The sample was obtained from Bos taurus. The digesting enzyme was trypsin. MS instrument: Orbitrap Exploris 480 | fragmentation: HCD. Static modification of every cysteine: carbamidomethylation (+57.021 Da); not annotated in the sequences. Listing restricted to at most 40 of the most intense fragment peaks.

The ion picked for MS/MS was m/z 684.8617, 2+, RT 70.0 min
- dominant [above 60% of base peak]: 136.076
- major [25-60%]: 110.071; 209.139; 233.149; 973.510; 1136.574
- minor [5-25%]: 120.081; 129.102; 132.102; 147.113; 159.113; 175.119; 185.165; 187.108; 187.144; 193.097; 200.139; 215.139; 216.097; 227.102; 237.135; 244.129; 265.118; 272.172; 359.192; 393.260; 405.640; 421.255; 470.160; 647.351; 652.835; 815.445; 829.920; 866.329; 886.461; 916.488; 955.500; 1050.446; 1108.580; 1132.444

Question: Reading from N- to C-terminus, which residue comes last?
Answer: L/I, that is, leucine or isoleucine.

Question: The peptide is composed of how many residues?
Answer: Peptide length = 13 residues.

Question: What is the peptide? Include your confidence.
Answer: LVAHPEPATGYTL (99%)

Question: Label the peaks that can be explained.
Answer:
| m/z | ion |
|---|---|
| 110.071 | H immonium |
| 132.102 | y1+ |
| 136.076 | Y immonium |
| 185.165 | a2+ |
| 215.139 | y2-H2O+ |
| 227.102 | int PE |
| 233.149 | y2+ |
| 265.118 | int YT |
| 393.260 | a4+ |
| 421.255 | b4+ |
| 647.351 | b6+ |
| 815.445 | b8+ |
| 916.488 | b9+ |
| 955.500 | b10-H2O+ |
| 973.510 | b10+ |
| 1108.580 | a11+ |
| 1136.574 | b11+ |

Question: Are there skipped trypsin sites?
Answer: Count: 0.

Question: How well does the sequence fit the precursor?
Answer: Calculated m/z: 684.8615; error: +0.2 ppm.

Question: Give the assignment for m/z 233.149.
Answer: The peak at m/z 233.149 is y2+: the last 2 residues (TL), charge 1+.

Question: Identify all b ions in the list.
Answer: b4, b6, b8, b9, b10 and b11.